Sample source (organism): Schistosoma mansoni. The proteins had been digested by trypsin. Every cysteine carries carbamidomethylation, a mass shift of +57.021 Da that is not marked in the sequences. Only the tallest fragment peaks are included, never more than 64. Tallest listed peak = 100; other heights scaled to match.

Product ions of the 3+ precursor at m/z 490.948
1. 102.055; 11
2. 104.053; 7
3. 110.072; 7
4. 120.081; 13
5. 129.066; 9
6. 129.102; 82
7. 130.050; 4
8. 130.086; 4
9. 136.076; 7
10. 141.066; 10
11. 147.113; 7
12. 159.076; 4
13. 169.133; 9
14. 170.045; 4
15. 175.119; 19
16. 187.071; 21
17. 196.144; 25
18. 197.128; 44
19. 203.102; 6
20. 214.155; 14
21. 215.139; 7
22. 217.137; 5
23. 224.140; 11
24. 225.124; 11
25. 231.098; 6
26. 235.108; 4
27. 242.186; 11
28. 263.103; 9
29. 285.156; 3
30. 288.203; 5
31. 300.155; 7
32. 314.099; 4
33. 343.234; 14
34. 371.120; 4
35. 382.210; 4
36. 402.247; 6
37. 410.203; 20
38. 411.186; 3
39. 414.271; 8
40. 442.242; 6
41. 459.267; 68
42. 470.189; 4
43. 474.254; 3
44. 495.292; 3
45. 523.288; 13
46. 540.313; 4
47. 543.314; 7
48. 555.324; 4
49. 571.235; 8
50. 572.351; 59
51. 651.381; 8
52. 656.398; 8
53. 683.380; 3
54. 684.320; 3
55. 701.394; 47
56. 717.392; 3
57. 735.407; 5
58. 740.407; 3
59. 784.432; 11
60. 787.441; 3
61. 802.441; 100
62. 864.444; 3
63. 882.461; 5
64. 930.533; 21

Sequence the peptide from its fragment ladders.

The precursor ion at m/z 490.948 carries charge 3+, so its neutral mass is 1469.822 Da.

y series (read from the C-terminus; start 19.018, water plus a proton):
y1 175.119: +156.101 = R
y2 288.203: +113.084 = L/I
y3 402.247: +114.044 = N
y4 459.267: +57.020 = G
y5 572.351: +113.084 = L/I
y6 701.394: +129.043 = E
y7 802.441: +101.047 = T
y8 930.533: +128.092 = K
Step from the final y ion to the whole peptide (MH+): 540.30 = a gap, left open

The steps fix [gap 540.30]KTELGNLR, where a mass stands for residues that they leave open. Read L as L or I.

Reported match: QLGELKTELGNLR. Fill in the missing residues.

540.30 = QLGEL (calculated 540.291)
Total: 1469.820 Da calculated, 1469.822 Da from the precursor.

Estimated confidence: 0.99
Fragment annotation: 175.119 is y1 +R, 288.203 is y2 +L, 402.247 is y3 +N, 459.267 is y4 +G, 572.351 is y5 +L, 701.394 is y6 +E, 802.441 is y7 +T, 930.533 is y8 +K, 442.242 is y4-NH3, 555.324 is y5-NH3, 683.380 is y6-H2O, 784.432 is y7-H2O, 224.140 is b2-H2O, 225.124 is b2-NH3, 410.203 is b4-H2O, 411.186 is b4-NH3, 523.288 is b5-H2O, 651.381 is b6-H2O, 882.461 is b8-NH3, 214.155 is a2, 159.076 is int. GE-CO, 187.071 is int. GE, 203.102 is int. TE-CO, 231.098 is int. TE, 242.186 is int. LK, 285.156 is int. LGN, 300.155 is int. LGE, 343.234 is int. LKT, 102.055 is imm E